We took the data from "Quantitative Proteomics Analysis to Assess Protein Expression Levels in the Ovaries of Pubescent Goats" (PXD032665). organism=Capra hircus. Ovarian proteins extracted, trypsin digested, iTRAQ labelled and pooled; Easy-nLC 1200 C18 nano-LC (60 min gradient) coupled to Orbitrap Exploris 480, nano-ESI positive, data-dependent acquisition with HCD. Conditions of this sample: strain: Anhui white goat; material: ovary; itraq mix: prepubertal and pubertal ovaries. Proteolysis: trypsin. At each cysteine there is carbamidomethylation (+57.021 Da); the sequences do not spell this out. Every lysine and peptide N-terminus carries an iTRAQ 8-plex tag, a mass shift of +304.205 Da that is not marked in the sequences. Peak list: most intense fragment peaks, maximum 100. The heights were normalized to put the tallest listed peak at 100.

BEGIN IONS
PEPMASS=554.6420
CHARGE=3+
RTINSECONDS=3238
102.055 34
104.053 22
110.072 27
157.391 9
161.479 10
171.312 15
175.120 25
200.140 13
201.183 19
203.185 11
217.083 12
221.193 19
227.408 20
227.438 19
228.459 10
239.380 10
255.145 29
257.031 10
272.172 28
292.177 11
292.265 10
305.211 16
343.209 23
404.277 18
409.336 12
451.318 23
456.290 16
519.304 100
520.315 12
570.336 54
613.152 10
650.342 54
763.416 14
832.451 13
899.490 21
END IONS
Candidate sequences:
#1 VDMLSEINIAPR, 99%
Formula: C65[13C]7H124N19[15N]O22S; Calculated mass: 1660.9125 Da; Mass error: -5.0 ppm; Matched intensity: 62%; Cleavages seen: 9 of 11; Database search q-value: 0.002; Protein: CCR4-NOT transcription complex subunit 1 (CNOT1, A0A452E3Z9); Observed mass: 1660.904 Da; Order not fixed by the main ion series: S5-I7
Peaks accounted for:
519.304  b2
570.336  y5
650.342  b3
102.055  imm E
255.145  y2-NH3
272.172  y2
175.120  y1
343.209  y3
104.053  imm M
899.490  y8
404.277  b1
456.290  y4
305.211  intact tag
832.451  b5-H2O
217.083  SE internal